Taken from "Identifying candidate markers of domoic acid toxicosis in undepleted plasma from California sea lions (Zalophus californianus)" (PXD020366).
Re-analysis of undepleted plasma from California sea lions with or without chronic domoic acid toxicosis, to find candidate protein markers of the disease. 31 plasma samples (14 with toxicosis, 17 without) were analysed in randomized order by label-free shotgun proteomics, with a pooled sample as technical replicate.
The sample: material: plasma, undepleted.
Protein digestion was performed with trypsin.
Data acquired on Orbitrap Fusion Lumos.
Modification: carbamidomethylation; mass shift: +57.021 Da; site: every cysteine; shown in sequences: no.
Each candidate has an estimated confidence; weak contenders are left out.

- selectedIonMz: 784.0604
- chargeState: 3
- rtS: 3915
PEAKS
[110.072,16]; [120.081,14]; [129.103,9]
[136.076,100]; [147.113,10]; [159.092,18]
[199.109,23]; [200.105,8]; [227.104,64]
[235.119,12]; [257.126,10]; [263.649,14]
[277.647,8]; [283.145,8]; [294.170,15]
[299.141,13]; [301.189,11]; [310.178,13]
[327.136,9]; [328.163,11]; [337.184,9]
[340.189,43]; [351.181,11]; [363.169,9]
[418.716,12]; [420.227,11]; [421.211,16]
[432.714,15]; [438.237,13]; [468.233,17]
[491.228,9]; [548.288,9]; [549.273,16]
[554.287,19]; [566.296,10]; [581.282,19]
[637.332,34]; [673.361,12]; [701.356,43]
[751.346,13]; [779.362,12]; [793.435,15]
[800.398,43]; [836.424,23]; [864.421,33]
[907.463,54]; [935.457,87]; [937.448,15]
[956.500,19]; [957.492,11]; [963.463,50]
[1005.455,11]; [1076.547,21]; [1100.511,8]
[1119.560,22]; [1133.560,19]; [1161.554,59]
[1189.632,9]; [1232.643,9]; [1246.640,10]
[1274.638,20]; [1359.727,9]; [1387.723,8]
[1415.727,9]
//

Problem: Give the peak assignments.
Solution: {"147.113": "y1", "310.178": "y2", "438.237": "y3", "566.296": "y4", "637.332": "y5", "800.398": "y6", "963.463": "y7", "1076.547": "y8", "1189.632": "y9", "1415.727": "y11", "294.170": "b2", "554.287": "b4", "277.647": "b4++", "701.356": "b5", "351.181": "b5++", "864.421": "b6", "432.714": "b6++", "935.457": "b7", "468.233": "b7++", "1161.554": "b9", "581.282": "b9++", "1274.638": "b10", "1387.723": "b11", "129.103": "y1-H2O", "420.227": "y3-H2O", "421.211": "y3-NH3", "548.288": "y4-H2O", "549.273": "y4-NH3", "673.361": "a5", "836.424": "a6", "907.463": "a7", "1133.560": "a9", "1246.640": "a10", "1359.727": "a11", "199.109": "internal PE-CO", "200.105": "internal AQ", "227.104": "internal PE", "235.119": "internal HP", "257.126": "internal QQ", "299.141": "internal YY-CO", "327.136": "internal YY", "328.163": "internal AQQ", "340.189": "internal PEL", "363.169": "internal YAQ", "491.228": "internal YAQQ", "110.072": "Imm-H", "120.081": "Imm-F", "136.076": "Imm-Y"}

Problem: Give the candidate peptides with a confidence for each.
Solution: RHPYFYAPELLYYAQQYK
P(correct): 0.99

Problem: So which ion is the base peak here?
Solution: mz=136.076; ion=Imm-Y; description=the immonium ion of tyrosine

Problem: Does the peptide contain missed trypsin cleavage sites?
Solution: Uncut after R1; total 1.

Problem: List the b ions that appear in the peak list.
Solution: b2, b4, b5, b6, b7, b9, b10 and b11.